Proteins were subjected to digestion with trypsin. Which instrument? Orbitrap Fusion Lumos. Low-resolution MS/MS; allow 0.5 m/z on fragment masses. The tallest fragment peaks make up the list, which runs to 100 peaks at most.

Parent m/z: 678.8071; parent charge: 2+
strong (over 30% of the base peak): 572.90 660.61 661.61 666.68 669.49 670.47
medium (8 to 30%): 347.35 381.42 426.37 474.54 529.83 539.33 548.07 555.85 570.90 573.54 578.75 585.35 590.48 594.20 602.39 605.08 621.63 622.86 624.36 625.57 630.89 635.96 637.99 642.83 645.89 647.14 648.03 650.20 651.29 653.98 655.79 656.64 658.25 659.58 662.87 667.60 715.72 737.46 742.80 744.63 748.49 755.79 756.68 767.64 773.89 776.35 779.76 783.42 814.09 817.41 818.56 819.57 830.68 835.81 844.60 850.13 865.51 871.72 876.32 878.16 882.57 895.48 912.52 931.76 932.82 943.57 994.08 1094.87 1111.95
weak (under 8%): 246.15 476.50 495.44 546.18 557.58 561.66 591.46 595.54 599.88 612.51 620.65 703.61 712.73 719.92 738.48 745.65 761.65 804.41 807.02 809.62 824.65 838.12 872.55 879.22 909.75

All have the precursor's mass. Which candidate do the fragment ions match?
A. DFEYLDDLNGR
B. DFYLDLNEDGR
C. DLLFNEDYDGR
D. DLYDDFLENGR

B fits best. Per candidate, the matched b and y ions number 4 for A, 13 for B, 3 for C and 3 for D.

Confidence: 99%
Peaks accounted for:
y3: 347.35
b3: 426.37
y4: 476.50
b4: 539.33
y9(2+): 548.07
y5: 590.48
y5 isotope: 591.46
y10(2+): 621.63
p-H2O(2+): 669.49
y6: 703.61
b6: 767.64
y7: 818.56
y8: 931.76
y8 isotope: 932.82